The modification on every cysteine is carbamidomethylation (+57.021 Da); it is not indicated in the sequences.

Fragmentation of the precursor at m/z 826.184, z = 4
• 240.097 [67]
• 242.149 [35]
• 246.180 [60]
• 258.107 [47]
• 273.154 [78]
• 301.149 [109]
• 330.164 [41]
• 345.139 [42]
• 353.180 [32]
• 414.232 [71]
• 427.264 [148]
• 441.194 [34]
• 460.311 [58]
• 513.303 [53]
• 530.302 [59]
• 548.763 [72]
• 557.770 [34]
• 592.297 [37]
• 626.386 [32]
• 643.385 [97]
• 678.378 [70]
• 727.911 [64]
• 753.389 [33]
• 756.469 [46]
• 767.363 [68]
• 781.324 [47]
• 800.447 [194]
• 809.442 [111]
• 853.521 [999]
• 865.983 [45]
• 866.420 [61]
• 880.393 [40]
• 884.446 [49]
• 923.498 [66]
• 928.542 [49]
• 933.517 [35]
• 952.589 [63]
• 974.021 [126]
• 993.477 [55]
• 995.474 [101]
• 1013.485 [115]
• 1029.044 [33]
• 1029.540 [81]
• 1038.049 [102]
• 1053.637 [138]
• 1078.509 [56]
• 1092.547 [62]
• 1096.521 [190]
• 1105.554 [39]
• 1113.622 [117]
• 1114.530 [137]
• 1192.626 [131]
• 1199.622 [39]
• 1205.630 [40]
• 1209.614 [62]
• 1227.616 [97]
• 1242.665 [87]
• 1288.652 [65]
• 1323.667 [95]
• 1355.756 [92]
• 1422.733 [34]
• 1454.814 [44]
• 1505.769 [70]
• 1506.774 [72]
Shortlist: {"EQLEREVETIQTDIYVLEGQKPQDTIVK": 0.99}
Elemental formula: C144H237N37O51; Calculated mass: 3300.7089 Da; Matched intensity: 48%; Backbone bonds with an ion: 17 of 27; Source protein: Periplakin (PPL, A0A671V0I1); Species: Sparus aurata; Precursor neutral mass: 3300.707 Da; Residues the ladder does not order: E1-Q2, L3-V7, G19-Q20, P22-D24, T25-I26, V27-K28
Assignments:
• 240.097 [67] = b2-H2O
• 242.149 [35] = int QL
• 246.180 [60] = y2
• 258.107 [47] = b2
• 273.154 [78] = n/a
• 301.149 [109] = n/a
• 330.164 [41] = int VET
• 345.139 [42] = int QTD
• 353.180 [32] = b3-H2O
• 414.232 [71] = n/a
• 427.264 [148] = n/a
• 441.194 [34] = n/a
• 460.311 [58] = y4
• 513.303 [53] = n/a
• 530.302 [59] = n/a
• 548.763 [72] = b9-H2O^2
• 557.770 [34] = b9^2
• 592.297 [37] = n/a
• 626.386 [32] = n/a
• 643.385 [97] = n/a
• 678.378 [70] = y12^2
• 727.911 [64] = y13^2
• 753.389 [33] = n/a
• 756.469 [46] = n/a
• 767.363 [68] = b6-H2O
• 781.324 [47] = n/a
• 800.447 [194] = y7
• 809.442 [111] = y14^2
• 853.521 [999] = n/a
• 865.983 [45] = y15^2
• 866.420 [61] = n/a
• 880.393 [40] = n/a
• 884.446 [49] = b7
• 923.498 [66] = y16^2
• 928.542 [49] = y8
• 933.517 [35] = n/a
• 952.589 [63] = n/a
• 974.021 [126] = y17^2
• 993.477 [55] = n/a
• 995.474 [101] = b8-H2O
• 1013.485 [115] = b8
• 1029.044 [33] = y18-H2O^2
• 1029.540 [81] = y18-NH3^2
• 1038.049 [102] = y18^2
• 1053.637 [138] = n/a
• 1078.509 [56] = n/a
• 1092.547 [62] = n/a
• 1096.521 [190] = b9-H2O
• 1105.554 [39] = n/a
• 1113.622 [117] = y10
• 1114.530 [137] = b9
• 1192.626 [131] = n/a
• 1199.622 [39] = a10
• 1205.630 [40] = n/a
• 1209.614 [62] = b10-H2O
• 1227.616 [97] = b10
• 1242.665 [87] = y11
• 1288.652 [65] = n/a
• 1323.667 [95] = n/a
• 1355.756 [92] = y12
• 1422.733 [34] = n/a
• 1454.814 [44] = y13
• 1505.769 [70] = n/a
• 1506.774 [72] = n/a

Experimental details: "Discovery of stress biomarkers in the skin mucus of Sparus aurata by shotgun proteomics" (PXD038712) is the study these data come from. Sampled organism(s): Sparus aurata. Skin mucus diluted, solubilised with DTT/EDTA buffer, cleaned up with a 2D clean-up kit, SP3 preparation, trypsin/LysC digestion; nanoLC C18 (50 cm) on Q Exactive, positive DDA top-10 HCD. Experimental condition: material: skin mucus; treatment: hypoxia. Enzyme: trypsin. The mass spectrometer used for acquisition was Q Exactive.